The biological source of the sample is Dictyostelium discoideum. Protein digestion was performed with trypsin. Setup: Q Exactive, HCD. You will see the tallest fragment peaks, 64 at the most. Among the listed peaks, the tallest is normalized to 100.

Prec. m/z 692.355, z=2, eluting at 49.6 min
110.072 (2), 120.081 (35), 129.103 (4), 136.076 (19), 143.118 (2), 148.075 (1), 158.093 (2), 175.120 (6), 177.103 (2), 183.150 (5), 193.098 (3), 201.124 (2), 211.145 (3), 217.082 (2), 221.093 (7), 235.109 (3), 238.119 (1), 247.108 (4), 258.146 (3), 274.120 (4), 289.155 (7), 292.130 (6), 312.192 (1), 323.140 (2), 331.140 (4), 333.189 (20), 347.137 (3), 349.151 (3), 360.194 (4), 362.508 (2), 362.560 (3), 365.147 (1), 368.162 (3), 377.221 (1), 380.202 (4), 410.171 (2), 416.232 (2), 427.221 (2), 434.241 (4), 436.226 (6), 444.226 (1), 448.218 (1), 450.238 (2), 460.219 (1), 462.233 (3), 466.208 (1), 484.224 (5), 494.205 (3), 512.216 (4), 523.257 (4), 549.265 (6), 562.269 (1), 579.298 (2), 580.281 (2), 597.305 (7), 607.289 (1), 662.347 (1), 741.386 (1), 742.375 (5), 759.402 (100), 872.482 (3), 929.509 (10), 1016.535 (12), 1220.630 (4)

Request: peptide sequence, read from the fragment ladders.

In neutral form, the 2+ precursor at m/z 692.355 has a mass of 1382.695 Da.

For the y series, read from the C-terminus and start from water plus a proton (19.018):
y1 175.120: +156.102 = R
y3 333.189: +158.069 = possibly A + S, or G + T (order not shown)
y4 448.218: +115.029 = D
y5 549.265: +101.047 = T
y6 662.347: +113.082 = L/I
y7 759.402: +97.055 = P
y8 872.482: +113.080 = L/I
y9 929.509: +57.027 = G
y10 1016.535: +87.026 = S
y12 1220.630: +204.095 = possibly F + G (order not shown)
Step from the last y ion to MH+: 163.07 = Y

b series, N-terminal end first, starting from the mass of a proton (1.007):
b2 221.093: +220.086 = possibly G + Y (order not shown)
b3 368.162: +147.069 = F
b5 512.216: +144.054 = possibly G + S (order not shown)

Across the two ladders, b 221.093 to the complement of y 1220.630: 57.01 = G

Reading, N- to C-terminus: YGFSGLPLTD<158.069>R (unresolved stretches are given as masses). Each L may be isoleucine.

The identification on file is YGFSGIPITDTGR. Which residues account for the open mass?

TG accounts for the 158.069 gap (calc. 158.069).
Total: 1382.683 Da calculated, 1382.695 Da from the precursor.

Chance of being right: 99%
Fragment assignments: 759.40 is y7, 120.08 is imm F, 333.19 is y3, 136.08 is imm Y, 1016.54 is y10, 929.51 is y9, 221.09 is b2, 175.12 is y1, 292.13 is int GFS, 549.27 is y5, 183.15 is int IP-CO, 484.22 is a5, 742.38 is y7-NH3, 380.20 is y7^2, 512.22 is b5, 274.12 is int GFS-H2O, 1220.63 is y12, 193.10 is a2, 368.16 is b3, 211.15 is int IP, 258.15 is int SGI, 872.48 is y8, 235.11 is int FS, 494.21 is b5-H2O, 349.15 is int GFSG, 158.09 is y1-NH3, 427.22 is int PITD, 217.08 is int TD, 607.29 is b6-H2O, 312.19 is int PIT, 448.22 is y4, 662.35 is y6, 741.39 is y7-H2O